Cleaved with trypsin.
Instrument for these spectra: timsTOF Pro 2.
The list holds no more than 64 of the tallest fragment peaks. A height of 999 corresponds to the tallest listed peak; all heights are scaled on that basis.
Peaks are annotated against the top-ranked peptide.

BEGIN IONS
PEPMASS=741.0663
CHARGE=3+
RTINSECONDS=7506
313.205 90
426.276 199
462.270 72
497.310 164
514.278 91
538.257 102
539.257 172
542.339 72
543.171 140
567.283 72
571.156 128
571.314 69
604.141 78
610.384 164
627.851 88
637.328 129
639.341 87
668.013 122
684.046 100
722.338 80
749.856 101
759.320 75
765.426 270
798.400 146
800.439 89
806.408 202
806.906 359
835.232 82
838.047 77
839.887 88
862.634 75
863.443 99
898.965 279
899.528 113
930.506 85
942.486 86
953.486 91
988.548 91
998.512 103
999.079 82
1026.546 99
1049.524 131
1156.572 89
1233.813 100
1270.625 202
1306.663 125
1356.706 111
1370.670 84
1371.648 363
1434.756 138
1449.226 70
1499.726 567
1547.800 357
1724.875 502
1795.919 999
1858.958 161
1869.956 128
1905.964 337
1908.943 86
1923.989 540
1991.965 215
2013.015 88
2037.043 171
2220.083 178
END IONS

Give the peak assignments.
y4 (538.257); y5 +V (637.328); y6 +K (765.426); y11 (1370.670); y12^2 +Q (749.856); y13^2 +L (806.408); y14 +I (1724.875); y15 +A (1795.919); y16 +Q (1923.989); y17 +L (2037.043); b4 (426.276); b5 +A (497.310); b6 +I (610.384); y11-CH4SO (1306.663); y13-CH4SO (1547.800); y16-H2O (1905.964); y16-H2O^2 (953.486); y13^2+i (806.906)

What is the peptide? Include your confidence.
* ALLQAILQTEDM[+15.9949]LKVYEAR (firm, 99%)

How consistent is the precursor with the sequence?
Against the calculated m/z of 741.0681, the error is -2.4 ppm.